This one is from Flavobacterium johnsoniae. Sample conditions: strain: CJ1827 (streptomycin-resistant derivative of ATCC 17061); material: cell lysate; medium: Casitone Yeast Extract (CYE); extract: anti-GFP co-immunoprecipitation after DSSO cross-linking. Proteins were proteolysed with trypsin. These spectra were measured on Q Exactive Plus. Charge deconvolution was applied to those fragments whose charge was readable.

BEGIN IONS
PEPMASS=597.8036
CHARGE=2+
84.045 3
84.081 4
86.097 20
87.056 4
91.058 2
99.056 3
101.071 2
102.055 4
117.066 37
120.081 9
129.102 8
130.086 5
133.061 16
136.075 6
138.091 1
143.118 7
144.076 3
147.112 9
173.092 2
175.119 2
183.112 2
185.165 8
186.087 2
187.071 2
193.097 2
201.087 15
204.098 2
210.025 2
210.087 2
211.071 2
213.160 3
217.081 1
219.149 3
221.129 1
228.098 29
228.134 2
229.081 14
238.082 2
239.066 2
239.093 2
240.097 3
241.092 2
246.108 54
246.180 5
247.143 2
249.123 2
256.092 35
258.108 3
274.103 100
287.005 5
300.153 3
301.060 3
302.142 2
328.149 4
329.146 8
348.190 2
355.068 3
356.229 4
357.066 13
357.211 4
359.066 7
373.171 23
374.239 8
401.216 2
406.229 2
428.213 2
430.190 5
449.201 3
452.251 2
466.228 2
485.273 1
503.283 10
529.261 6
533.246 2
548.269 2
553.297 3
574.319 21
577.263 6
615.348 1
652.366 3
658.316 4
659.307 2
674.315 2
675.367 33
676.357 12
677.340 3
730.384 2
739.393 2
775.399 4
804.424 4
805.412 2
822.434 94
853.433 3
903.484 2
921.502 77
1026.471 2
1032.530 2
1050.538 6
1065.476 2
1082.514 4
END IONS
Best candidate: [+57.0215]-SEVFTAEQVK [fairly high, 85%]
Chemical formula: C52H83N13O19 | Theoretical neutral mass: 1193.5928 Da | Precursor error: -0.1 ppm | Matched intensity: 71% | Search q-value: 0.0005 | Protein: Peptidase M1 membrane alanine aminopeptidase domain-containing protein (SAMN05444388_101130, A0A1M5FVS1) | Position in protein: 269-278
Marked peaks: 147.11 is y1+, 246.18 is y2+, 374.24 is y3+, 503.28 is y4+, 574.32 is y5+, 675.37 is y6+, 822.43 is y7+, 921.50 is y8+, 1050.54 is y9+, 274.10 is b2+, 373.17 is b3+, 129.10 is y1-H2O+, 130.09 is y1-NH3+, 356.23 is y3-H2O+, 357.21 is y3-NH3+, 485.27 is y4-H2O+, 804.42 is y7-H2O+, 805.41 is y7-NH3+, 903.48 is y8-H2O+, 452.25 is y8-H2O++, 1032.53 is y9-H2O+, 256.09 is b2-H2O+, 674.32 is b6-H2O+, 117.07 is a1+, 246.11 is a2+, 173.09 is TA internal, 201.09 is AE internal, 219.15 is VF-CO internal, 221.13 is FT-CO internal, 228.13 is QV internal, 240.10 is EQ-H2O internal, 247.14 is VF internal, 249.12 is FT internal, 258.11 is EQ internal, 329.15 is AEQ internal, 348.19 is VFT internal, 428.21 is AEQV internal, 430.19 is TAEQ internal, 449.20 is FTAE internal, 84.05 is E-H2O immonium, 84.08 is K-NH3 immonium, 101.07 is Q immonium, 102.06 is E immonium, 120.08 is F immonium